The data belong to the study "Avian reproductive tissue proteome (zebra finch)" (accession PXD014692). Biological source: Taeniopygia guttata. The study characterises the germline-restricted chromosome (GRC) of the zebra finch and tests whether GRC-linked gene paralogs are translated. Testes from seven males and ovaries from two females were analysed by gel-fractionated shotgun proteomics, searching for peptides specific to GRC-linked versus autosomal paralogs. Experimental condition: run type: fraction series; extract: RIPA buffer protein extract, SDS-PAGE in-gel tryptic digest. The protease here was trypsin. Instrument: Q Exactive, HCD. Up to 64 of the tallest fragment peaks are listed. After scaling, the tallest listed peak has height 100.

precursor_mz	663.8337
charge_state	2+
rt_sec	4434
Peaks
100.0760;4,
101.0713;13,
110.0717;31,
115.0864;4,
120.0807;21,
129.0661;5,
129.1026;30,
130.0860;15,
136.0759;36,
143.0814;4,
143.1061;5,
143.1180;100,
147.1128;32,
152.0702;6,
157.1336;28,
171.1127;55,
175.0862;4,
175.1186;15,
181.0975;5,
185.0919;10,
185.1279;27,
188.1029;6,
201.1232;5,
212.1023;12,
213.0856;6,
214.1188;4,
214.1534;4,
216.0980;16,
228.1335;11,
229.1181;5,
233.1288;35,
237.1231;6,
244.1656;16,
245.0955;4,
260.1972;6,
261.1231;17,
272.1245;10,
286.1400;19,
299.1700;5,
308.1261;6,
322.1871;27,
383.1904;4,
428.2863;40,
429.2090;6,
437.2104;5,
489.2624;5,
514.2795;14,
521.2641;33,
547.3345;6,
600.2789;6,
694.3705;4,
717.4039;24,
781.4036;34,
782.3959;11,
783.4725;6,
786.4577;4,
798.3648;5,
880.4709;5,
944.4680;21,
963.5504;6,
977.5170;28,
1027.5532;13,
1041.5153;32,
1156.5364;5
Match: GLDPYSM[+15.9949]FRPK - 90%
Precursor mass error: +6.8 ppm
Protein: Cytochrome c oxidase subunit 5B, mitochondrial (LOC115498214, A0A674GAS3)
Position in protein: 55-65
Species: Taeniopygia guttata
Identified fragments: 143.1180 is a2, 171.1127 is b2, 136.0759 is immonium Y, 233.1288 is internal PY-CO, 781.4036 is y6, 521.2641 is y8++, 147.1128 is y1, 1041.5153 is y8, 129.1026 is y1-H2O, 977.5170 is y8-CH4SO, 717.4039 is y6-CH4SO, 120.0807 is immonium F, 944.4680 is y7, 286.1400 is b3, 261.1231 is internal PY, 244.1656 is y2, 130.0860 is y1-NH3, 185.0919 is internal DP-CO, 547.3345 is y4, 213.0856 is internal DP, 880.4709 is y7-CH4SO, 229.1181 is internal LD, 201.1232 is internal LD-CO, 489.2624 is y8-CH4SO++, 798.3648 is internal PYSM[+15.9949]FR, 1156.5364 is y9, 694.3705 is y5, 383.1904 is b4